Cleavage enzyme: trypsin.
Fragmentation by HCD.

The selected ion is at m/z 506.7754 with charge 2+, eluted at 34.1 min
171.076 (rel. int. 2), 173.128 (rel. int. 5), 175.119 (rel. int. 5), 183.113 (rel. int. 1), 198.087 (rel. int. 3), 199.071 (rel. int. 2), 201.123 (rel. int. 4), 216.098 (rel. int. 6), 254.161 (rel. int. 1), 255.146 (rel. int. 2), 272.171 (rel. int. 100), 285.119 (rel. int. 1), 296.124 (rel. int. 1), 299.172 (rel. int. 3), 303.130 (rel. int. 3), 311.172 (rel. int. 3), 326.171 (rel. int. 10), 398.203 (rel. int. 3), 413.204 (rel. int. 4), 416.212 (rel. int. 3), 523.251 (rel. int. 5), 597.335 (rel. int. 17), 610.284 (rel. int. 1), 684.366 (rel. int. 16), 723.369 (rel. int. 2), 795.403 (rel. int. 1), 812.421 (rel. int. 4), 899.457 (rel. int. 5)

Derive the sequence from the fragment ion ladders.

The precursor ion at m/z 506.7754 carries charge 2+, so its neutral mass is 1011.536 Da.

From a start of water plus a proton (19.018), the y ions read from the C-terminal end:
y1 175.119: +156.101 = R
y2 272.171: +97.052 = P
y? 597.335: +325.164 = a gap that this step does not resolve
y? 684.366: +87.031 = S
y? 812.421: +128.055 = Q
y? 899.457: +87.036 = S
MH+ exceeds the last y ion by 113.09, corresponding to L/I

Reading from the N-terminal end, the b series starts at a proton (1.007):
b2 201.123: +200.116 = a gap that could be L/I + S, or T + V
b4 416.212: +215.089 = a gap that could be N + T, or Q + S

Combined: LSQS[gap 325.164]PR. These steps give only the mass of each gap. Leu and Ile weigh the same, so both are written L.

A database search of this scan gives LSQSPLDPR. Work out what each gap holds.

PLD accounts for the 325.164 gap (calc. 325.164).
Its calculated mass is 1011.535 Da, and the precursor gives 1011.536.

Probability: 99%
Ion assignments: 173.128 -> a2; 175.119 -> y1; 183.113 -> b2-H2O; 198.087 -> internal SQ-H2O; 201.123 -> b2; 216.098 -> internal SQ; 254.161 -> y2-H2O; 255.146 -> y2-NH3; 272.171 -> y2; 285.119 -> internal SQS-H2O; 299.172 -> y5 2+; 303.130 -> internal SQS; 311.172 -> b3-H2O; 326.171 -> internal PLD; 398.203 -> b4-H2O; 413.204 -> internal SPLD; 416.212 -> b4; 597.335 -> y5; 684.366 -> y6; 723.369 -> b7-H2O; 795.403 -> y7-NH3; 812.421 -> y7; 899.457 -> y8